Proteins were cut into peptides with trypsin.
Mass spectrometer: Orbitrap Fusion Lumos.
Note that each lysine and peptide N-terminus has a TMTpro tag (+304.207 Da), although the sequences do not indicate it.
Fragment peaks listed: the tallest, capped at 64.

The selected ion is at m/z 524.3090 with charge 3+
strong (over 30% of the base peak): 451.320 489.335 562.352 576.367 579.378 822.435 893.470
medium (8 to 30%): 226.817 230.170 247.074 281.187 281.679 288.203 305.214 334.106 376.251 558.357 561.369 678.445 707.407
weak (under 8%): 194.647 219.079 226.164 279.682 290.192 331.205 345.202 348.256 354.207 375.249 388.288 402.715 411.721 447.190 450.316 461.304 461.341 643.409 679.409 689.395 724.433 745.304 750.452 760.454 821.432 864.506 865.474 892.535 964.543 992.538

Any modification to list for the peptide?
No modifications to list.

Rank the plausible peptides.
ALSMDAVQK - 99%

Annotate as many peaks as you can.
b5 822.435
b3 576.367
y1 451.320
y2 579.378
b6 893.470
b2 489.335
y2-NH3 562.352
b3-H2O 558.357
b1 376.251
y2-NH3^2+ 281.679
int SMD 334.106
int MD 247.074
b4 707.407
y2-H2O 561.369
y3 678.445
whole tag 305.214
b4-H2O 689.395
a6 865.474
y2^2+ 290.192
int SM 219.079
a2 461.341
b7 992.538
a1 348.256
y1^2+ 226.164
int LSMD 447.190
y4^2+ 375.249
a4 679.409
a7 964.543
y5 864.506